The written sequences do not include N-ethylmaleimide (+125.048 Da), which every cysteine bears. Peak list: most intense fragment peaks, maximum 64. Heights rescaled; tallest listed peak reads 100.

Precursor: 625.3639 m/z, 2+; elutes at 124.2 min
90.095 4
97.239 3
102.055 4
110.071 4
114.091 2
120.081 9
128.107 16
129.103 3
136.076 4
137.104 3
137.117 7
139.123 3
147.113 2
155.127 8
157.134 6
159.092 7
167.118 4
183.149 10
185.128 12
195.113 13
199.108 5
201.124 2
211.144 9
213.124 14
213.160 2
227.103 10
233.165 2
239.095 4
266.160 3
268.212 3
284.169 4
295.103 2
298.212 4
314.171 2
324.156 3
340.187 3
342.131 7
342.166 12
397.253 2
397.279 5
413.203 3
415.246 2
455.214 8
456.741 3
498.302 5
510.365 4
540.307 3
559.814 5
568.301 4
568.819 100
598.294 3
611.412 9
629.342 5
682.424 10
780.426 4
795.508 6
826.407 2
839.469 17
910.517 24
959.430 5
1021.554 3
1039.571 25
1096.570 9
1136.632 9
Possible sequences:
1. LPEDLLATLEK[Label:13C(6)15N(2)] | 0.99
Explained intensity: 55%
Bond coverage: 9 of 10
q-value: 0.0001
From protein: CG9135 protein (Dmel\CG9135, Q9VMI5)
Observed mass: 1248.713 Da
Ions assigned: [(102.06, "imm(E)"), (137.12, "y1-H2O"), (155.13, "y1"), (157.13, "int LA-CO"), (183.15, "a2"), (185.13, "int LA"), (199.11, "int PE-CO"), (211.14, "b2"), (227.10, "int PE"), (266.16, "y2-H2O"), (284.17, "y2"), (298.21, "int LLA"), (340.19, "b3"), (342.13, "int PED"), (397.25, "y3"), (455.21, "b4"), (498.30, "y4"), (540.31, "a5"), (559.81, "y10-H2O++"), (568.30, "b5"), (568.82, "y10++"), (682.42, "y6"), (795.51, "y7"), (1039.57, "y9"), (1136.63, "y10")]

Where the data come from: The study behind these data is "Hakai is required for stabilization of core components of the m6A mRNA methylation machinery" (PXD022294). The sample analysed here came from Drosophila melanogaster. Sample conditions: strain: S2R+; material: cells; silac mix: Hakai knockdown (heavy) vs lacZ control knockdown (light), forward. For digestion, trypsin was used. Measured on Q Exactive Plus (HCD).